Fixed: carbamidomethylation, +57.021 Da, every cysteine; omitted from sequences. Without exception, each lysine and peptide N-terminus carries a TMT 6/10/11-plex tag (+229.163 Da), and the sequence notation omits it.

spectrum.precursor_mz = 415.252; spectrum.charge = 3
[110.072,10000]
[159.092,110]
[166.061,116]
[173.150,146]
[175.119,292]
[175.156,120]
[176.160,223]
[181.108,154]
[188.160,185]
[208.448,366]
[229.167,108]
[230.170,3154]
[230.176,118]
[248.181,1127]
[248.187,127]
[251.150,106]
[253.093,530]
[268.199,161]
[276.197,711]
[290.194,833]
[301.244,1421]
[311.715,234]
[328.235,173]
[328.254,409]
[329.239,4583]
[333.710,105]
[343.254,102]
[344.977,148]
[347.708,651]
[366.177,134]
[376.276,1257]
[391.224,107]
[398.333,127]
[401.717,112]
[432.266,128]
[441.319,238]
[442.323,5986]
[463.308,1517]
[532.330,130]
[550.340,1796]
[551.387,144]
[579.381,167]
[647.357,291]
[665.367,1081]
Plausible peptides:
1) VLHDSSK (confidence 0.99)
Modifications: only the fixed ones
Theoretical neutral mass: 1242.7338 Da
Intensity explained: 86%
Protein match: Spliceosome associated factor 3, U4/U6 recycling protein (SART3, Q15020)
Protein's organism: Homo sapiens
Observed mass: 1242.734 Da
Residues whose order the peaks leave open: none
Assigned peaks: 110.072 H immonium | 230.170 intact tag | 251.150 LH internal | 253.093 HD internal | 290.194 b3++ | 301.244 a1+ | 329.239 b1+ | 347.708 b4++ | 366.177 LHD internal | 376.276 y1+ | 391.224 b5++ | 401.717 y5++ | 442.323 b2+ | 463.308 y2+ | 532.330 y3-H2O+ | 550.340 y3+ | 551.387 a3+ | 579.381 b3+ | 647.357 y4-H2O+ | 665.367 y4+

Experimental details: The sample was obtained from Homo sapiens. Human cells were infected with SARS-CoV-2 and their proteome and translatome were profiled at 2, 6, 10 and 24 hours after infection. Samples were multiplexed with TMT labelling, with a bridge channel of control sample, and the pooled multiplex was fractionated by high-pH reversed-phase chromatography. Recorded for this sample: run type: fraction series; material: cells; fraction: 8. Digestion of the proteins employed trypsin. MS instrument: Q Exactive HF | fragmentation: HCD.